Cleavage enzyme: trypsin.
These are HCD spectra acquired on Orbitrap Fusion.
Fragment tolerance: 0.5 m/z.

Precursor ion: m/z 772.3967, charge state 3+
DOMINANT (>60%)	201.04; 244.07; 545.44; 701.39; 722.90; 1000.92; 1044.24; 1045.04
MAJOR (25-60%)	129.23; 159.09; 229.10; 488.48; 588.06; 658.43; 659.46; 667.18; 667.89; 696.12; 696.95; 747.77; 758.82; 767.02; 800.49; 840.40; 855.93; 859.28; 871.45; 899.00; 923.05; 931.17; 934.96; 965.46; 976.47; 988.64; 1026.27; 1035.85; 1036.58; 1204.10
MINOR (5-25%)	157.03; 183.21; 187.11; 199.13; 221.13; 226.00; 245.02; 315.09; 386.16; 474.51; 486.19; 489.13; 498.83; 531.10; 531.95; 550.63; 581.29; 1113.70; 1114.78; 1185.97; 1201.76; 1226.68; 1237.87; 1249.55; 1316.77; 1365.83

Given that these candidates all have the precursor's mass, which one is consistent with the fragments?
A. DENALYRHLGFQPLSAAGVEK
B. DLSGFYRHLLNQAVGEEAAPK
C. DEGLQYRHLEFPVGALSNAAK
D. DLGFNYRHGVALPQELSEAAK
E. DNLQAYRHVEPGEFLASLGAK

Best fit: B
Count the b and y ions that match: 7 for A, 20 for B, 5 for C, 4 for D and 4 for E.

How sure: 99%
Peak labels: 244.07 -> y2, 315.09 -> y3, 386.16 -> y4, 701.39 -> y7, 800.49 -> y8, 871.45 -> y9, 1226.68 -> y12, 1044.24 -> y19^2, 229.10 -> b2, 187.11 -> b4^2, 976.47 -> b8, 545.44 -> b9^2, 1316.77 -> b11, 722.90 -> b12^2, 758.82 -> b13^2, 965.46 -> b17^2, 1036.58 -> b19^2, 201.04 -> a2, 1000.92 -> b18^2 or y18^2